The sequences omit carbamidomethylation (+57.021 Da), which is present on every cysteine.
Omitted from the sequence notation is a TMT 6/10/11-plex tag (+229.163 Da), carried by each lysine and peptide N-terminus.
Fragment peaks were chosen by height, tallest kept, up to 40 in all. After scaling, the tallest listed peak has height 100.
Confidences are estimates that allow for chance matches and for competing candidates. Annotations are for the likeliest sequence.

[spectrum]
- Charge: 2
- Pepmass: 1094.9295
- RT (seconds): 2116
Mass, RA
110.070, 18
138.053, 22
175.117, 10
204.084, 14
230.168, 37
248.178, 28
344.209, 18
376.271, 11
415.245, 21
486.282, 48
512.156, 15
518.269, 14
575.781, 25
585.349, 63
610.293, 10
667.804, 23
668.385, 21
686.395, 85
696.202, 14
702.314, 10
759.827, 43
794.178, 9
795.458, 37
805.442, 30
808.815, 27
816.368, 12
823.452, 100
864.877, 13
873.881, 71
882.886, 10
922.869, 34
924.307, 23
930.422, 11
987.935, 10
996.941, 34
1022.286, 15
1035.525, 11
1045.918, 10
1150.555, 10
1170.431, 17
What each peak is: 344.209 b1 +N; 415.245 b2 +A; 486.282 b3 +A; 585.349 b4 +V; 686.395 b5 +T; 823.452 b6 +H; 1035.525 b8 +PD; 518.269 b8++; 1150.555 b9 +D; 575.781 b9++; 668.385 b5-H2O; 805.442 b6-H2O; 610.293 b10-H3PO4++; 667.804 b11-H3PO4++; 808.815 b13-H3PO4++; 922.869 b15-H3PO4++; 795.458 a6; 110.070 imm H; 230.168 cleaved tag
Peptide: NAAVTHPDDS[+79.9663]DS[+79.9663]DLDID
ID confidence: 99%
Alternatives: none
Mods: phosphorylation on S10 and phosphorylation on S12
Calculated mass: 2187.8449 Da
Precursor error: -0.2 ppm
Explained intensity: 61%
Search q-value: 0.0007
Protein: Phosducin-like (pdcl, F1QTL0)
Position in protein: 290-306
Organism: Danio rerio
Measured neutral mass: 2187.844 Da
Order taken from the database: P7-D8, S10-D17

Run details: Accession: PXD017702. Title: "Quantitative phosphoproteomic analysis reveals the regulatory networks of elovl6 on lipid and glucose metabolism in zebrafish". Material from Danio rerio was analysed. Sample conditions: material: liver; extract: IMAC phosphopeptide enrichment; tmt mix: wild type and elovl6 knockout livers. The digesting enzyme was trypsin. MS2 spectra: HCD, acquired on Q Exactive Plus.